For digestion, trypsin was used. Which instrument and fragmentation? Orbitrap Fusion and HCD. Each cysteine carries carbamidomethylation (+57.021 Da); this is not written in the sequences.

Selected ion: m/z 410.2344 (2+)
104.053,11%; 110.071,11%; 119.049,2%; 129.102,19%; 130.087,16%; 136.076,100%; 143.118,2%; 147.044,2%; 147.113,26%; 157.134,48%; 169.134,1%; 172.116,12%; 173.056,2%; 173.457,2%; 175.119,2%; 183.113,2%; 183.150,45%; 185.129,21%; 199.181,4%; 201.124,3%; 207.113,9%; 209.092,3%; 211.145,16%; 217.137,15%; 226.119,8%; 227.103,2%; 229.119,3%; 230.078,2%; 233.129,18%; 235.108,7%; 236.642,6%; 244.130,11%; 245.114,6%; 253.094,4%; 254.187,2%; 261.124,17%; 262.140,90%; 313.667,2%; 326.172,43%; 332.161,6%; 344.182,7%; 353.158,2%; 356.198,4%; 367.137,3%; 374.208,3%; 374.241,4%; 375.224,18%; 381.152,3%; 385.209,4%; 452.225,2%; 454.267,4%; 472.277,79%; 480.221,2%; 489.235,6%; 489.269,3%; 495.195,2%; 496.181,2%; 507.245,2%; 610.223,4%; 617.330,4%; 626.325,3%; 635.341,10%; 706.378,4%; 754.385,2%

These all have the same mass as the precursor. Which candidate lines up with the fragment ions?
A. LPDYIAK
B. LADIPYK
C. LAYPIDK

Which one? C, LAYPIDK. Tally of matched b and y ions: 5 for A, 4 for B and 8 for C.

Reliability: firm, 99%
Peak labels: 136.08 [imm(Y)]; 262.14 [y2+]; 472.28 [y4+]; 157.13 [a2+]; 183.15 [int(PI-CO)]; 326.17 [int(PID)]; 147.11 [y1+]; 185.13 [b2+]; 129.10 [y1-H2O+]; 375.22 [y3+]; 233.13 [int(YP-CO)]; 261.12 [int(YP)]; 211.15 [int(PI)]; 130.09 [y1-NH3+]; 244.13 [y2-H2O+]; 635.34 [y5+]; 207.11 [int(AY-CO)]; 235.11 [int(AY)]; 236.64 [y4++]; 245.11 [y2-NH3+]; 489.24 [int(YPID)]; 332.16 [int(AYP)]; 454.27 [y4-H2O+]; 706.38 [y6+]; 617.33 [y5-H2O+]; 374.21 [int(YPI)]; 229.12 [int(ID)]; 201.12 [int(ID-CO)]